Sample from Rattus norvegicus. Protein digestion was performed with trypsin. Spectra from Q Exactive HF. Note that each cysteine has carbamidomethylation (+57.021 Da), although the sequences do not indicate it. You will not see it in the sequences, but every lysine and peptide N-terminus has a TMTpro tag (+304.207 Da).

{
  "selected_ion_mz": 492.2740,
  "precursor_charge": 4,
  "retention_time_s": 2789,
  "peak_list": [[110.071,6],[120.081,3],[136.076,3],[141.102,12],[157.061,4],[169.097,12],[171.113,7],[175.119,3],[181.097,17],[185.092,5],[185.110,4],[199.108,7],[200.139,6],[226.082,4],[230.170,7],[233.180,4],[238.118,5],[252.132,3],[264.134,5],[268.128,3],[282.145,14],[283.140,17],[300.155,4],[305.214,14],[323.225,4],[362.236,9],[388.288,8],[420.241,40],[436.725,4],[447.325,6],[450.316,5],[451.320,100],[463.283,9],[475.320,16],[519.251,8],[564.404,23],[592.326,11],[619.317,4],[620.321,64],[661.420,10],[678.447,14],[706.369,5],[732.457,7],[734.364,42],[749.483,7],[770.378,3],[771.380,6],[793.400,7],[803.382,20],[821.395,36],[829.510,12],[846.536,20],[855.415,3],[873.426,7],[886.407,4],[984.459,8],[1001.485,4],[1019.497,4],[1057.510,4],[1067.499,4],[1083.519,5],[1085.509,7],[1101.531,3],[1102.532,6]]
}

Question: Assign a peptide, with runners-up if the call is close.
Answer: DAENSPTTPANLK (high, 99%)

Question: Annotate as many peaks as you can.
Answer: y1 (451.320); y2 (564.404); y3 (678.447); y4 (749.483); y5 (846.536); b1 (420.241); b3 (620.321); b4 (734.364); b5 (821.395); b7 (1019.497); y3-NH3 (661.420); y4-NH3 (732.457); y5-NH3 (829.510); b5-H2O (803.382); b7-H2O (1001.485); b8-H2O (1102.532); a2 (463.283); a3 (592.326); a4 (706.369); a5 (793.400); internal-PA-CO (141.102); internal-PA (169.097); internal-PT-CO (171.113); internal-PT-H2O (181.097); internal-SP (185.092); internal-PT (199.108); internal-PTT-H2O (282.145); internal-PAN (283.140); internal-PTT (300.155); cleaved tag (305.214)

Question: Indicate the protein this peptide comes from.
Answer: Breast carcinoma-amplified sequence 1 homolog (Bcas1, Q3ZB98), residues 310 to 322.

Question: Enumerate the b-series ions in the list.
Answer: b1, b3, b4, b5 and b7.

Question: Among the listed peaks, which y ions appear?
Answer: y1, y2, y3, y4 and y5.

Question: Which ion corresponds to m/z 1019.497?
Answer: The peak at m/z 1019.497 belongs to b7, i.e. the first 7 residues (DAENSPT), charge 1+.